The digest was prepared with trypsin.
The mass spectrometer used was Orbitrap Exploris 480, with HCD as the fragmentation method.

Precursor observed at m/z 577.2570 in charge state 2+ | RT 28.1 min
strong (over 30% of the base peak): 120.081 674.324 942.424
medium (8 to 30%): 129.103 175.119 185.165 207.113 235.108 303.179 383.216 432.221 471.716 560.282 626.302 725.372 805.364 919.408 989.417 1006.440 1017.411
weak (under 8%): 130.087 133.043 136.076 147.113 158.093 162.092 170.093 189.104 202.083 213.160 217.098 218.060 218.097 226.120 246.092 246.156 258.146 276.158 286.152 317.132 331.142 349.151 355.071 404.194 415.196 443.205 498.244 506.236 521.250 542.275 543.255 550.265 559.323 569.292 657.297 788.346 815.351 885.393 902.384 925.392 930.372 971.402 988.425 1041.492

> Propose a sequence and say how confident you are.
FSNMNQEQR
How sure: very strong, 99%
Alternatives: none

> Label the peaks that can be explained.
120.081,immonium F
158.093,y1-NH3
175.119,y1
202.083,int. SN
207.113,a2
217.098,b2-H2O
218.097,int. NM-CO
235.108,b2
246.092,int. NM
286.152,y2-NH3
303.179,y2
331.142,b3-H2O
349.151,b3
415.196,y3-NH3
432.221,y3
542.275,y4-H2O
543.255,y4-NH3
560.282,y4
657.297,y5-NH3
674.324,y5
805.364,y6
902.384,y7-NH3
919.408,y7
988.425,y8-H2O
989.417,y8-NH3
1006.440,y8
Likely co-fragmented peptide: IVGC(+57.02)VQDHAR (2+), giving b2 213.160, y2 246.156, y3 383.216, y4 498.244, y5 626.302, y6 725.372, y8 942.424, y9 1041.492